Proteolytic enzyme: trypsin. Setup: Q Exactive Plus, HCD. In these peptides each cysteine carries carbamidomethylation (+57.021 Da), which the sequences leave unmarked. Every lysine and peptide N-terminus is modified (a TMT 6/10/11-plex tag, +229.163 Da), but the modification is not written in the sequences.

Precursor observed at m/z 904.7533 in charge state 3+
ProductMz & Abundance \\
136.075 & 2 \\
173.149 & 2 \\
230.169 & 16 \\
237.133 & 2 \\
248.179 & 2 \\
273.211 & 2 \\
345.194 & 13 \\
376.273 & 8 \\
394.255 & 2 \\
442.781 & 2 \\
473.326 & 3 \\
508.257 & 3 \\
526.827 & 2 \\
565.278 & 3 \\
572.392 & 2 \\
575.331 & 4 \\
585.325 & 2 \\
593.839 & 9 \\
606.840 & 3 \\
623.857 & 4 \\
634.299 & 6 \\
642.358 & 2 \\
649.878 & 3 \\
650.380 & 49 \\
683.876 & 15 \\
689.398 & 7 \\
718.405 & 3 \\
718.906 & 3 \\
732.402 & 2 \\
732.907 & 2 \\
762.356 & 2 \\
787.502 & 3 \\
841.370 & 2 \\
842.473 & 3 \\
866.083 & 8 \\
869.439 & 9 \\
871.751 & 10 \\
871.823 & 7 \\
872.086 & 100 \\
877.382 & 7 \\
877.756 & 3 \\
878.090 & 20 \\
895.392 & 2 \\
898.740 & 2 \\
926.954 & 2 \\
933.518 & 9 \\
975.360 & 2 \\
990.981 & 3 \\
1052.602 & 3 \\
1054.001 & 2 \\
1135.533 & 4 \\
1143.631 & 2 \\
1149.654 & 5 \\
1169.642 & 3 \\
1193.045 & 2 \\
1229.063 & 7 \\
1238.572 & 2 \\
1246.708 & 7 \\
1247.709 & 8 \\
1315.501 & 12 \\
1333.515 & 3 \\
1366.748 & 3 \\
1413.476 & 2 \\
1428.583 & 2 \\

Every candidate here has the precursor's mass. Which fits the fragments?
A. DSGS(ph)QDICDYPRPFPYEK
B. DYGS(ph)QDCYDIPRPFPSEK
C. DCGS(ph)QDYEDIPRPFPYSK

Chosen: B (DYGS(ph)QDCYDIPRPFPSEK). How many b and y ions match? 2 for A, 13 for B and 2 for C.

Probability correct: 99%
What each peak is:
376.273,y1 +K
689.398,y4 +PSE
933.518,y6 +PF
593.839,y8++ +PR
650.380,y9++ +I
869.439,y12++ +CYD
926.954,y13++ +D
990.981,y14++ +Q
345.194,b1 +D
508.257,b2 +Y
565.278,b3 +G
975.360,b6 +S(ph)QD
1413.476,b9 +CYD
1169.642,y8-NH3
585.325,y8-NH3++
1054.001,y16-H3PO4++
1135.533,y17-H3PO4++
634.299,b4-H3PO4
762.356,b5-H3PO4
877.382,b6-H3PO4
1315.501,b9-H3PO4
1428.583,b10-H3PO4
841.370,b12-H3PO4++
872.086,parent-H3PO4+++
898.740,parent-H2O+++
136.075,immonium Y
230.169,whole tag